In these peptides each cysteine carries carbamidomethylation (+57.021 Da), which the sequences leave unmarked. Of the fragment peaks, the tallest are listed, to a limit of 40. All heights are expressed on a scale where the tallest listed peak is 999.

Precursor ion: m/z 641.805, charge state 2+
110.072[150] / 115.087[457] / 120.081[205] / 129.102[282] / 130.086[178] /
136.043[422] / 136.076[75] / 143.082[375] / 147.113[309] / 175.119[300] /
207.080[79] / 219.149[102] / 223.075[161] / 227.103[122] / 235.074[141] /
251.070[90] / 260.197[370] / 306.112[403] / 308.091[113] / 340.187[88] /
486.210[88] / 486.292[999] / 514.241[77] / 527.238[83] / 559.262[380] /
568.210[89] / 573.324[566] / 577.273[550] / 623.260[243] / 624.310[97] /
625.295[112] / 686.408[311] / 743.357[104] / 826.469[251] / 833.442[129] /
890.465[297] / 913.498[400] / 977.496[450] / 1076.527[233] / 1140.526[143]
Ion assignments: 115.087 a2, 129.102 y1-H2O, 130.086 y1-NH3, 143.082 b2, 147.113 y1, 207.080 internal AM[+31.9898]-CO, 223.075 internal M[+31.9898]S-CO, 227.103 internal PE, 235.074 internal AM[+31.9898], 251.070 internal M[+31.9898]S, 260.197 y2, 306.112 b3, 308.091 internal M[+31.9898]SG, 340.187 internal PEL, 486.292 y4, 573.324 y5, 686.408 y6, 826.469 y8-CH4SO, 833.442 y7, 890.465 y8, 913.498 y9-CH4SO, 977.496 y9, 1076.527 y10-CH4SO, 1140.526 y10
Shortlist:
  AAM[+31.9898]SGM[+15.9949]LSPELK 90%
Modifications: dioxidation on M3 and oxidation on M6
Molecular formula: C52H91N13O20S2
Monoisotopic mass: 1281.5945 Da
Cleavages seen: 9 of 11
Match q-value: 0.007
Order not shown by the fragments: P9-E10

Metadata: Enzyme used for proteolysis: trypsin. Measurements were performed with Q Exactive as the instrument. Fragment peaks have been charge-reduced to 1+ wherever their charge could be determined.